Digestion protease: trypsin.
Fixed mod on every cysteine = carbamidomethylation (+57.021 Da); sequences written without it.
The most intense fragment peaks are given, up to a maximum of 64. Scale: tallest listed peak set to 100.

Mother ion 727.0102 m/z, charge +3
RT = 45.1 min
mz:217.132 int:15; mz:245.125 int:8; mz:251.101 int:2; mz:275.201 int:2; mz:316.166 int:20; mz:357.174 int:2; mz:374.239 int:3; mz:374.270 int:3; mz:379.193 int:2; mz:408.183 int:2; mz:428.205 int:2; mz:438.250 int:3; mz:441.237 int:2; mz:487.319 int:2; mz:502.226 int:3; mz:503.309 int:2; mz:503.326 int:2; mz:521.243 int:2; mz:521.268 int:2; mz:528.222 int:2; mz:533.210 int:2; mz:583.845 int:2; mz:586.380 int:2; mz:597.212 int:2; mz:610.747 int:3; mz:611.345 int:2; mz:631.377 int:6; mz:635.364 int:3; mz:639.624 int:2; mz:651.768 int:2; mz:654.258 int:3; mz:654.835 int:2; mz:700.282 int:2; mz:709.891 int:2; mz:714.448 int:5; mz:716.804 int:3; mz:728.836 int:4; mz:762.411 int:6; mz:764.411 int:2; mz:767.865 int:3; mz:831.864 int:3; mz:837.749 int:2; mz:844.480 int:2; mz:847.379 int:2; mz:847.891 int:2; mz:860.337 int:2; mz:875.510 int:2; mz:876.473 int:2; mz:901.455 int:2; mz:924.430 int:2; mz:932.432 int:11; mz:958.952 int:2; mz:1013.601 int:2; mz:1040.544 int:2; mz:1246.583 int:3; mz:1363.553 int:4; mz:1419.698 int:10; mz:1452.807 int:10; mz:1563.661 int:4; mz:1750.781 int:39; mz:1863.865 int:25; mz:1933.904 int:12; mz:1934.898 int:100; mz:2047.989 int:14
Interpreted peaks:
217.132  a2+
275.201  y2+
316.166  b3+
357.174  int. QEV
374.270  y3+
438.250  y7++
502.226  int. ELMQ
503.326  y4+
631.377  y5+
762.411  y6+
847.379  y14++
875.510  y7+
932.432  y16++
958.952  y17-H2O++
1750.781  y15+
1863.865  y16+
1934.898  y17+
2047.989  y18+
Top candidate: MIALGCDHGGYELMQEVKK
ID confidence: confident
Close rivals: none
Mods: only the fixed ones
Monoisotopic mass: 2178.0272 Da
Precursor error: -8.4 ppm
Matched intensity: 66%
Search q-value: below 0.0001
Observed mass: 2178.009 Da
Stretches of unproven order: C6-E12